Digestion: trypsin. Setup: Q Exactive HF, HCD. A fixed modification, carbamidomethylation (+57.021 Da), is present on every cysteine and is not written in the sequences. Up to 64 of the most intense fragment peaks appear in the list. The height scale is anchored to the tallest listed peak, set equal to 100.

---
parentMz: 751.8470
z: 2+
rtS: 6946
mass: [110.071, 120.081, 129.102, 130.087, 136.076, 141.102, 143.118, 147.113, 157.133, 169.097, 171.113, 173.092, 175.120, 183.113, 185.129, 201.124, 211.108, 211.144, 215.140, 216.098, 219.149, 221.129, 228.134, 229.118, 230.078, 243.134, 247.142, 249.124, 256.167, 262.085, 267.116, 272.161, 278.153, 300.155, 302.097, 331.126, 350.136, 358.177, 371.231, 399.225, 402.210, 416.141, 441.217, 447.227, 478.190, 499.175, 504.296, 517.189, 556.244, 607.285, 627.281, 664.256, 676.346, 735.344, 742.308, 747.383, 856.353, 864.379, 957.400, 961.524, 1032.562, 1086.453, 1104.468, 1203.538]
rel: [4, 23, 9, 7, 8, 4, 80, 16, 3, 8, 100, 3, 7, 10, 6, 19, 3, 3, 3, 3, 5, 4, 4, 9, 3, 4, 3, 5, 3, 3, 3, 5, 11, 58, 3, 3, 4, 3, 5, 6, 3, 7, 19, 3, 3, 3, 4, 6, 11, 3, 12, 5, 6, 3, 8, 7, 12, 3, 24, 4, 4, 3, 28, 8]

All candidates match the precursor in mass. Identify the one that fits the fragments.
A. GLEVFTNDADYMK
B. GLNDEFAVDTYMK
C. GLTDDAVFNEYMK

A
Matched b and y fragment ions: 13 for A, 4 for B and 5 for C.

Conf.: 99%
Labelled peaks:
  147.113 y1
  278.153 y2
  441.217 y3
  556.244 y4
  627.281 y5
  742.308 y6
  856.353 y7
  957.400 y8
  1104.468 y9
  1203.538 y10
  171.113 b2
  300.155 b3
  399.225 b4
  129.102 y1-H2O
  130.087 y1-NH3
  1086.453 y9-H2O
  143.118 a2
  272.161 a3
  371.231 a4
  201.124 int. EV-CO
  211.108 int. EV-H2O
  215.140 int. LE-CO
  216.098 int. TN
  219.149 int. VF-CO
  221.129 int. FT-CO
  229.118 int. EV
  230.078 int. ND
  243.134 int. LE
  247.142 int. VF
  249.124 int. FT
  302.097 int. DAD
  331.126 int. TND
  350.136 int. ADY
  416.141 int. NDAD
  478.190 int. FTND
  120.081 imm F
  136.076 imm Y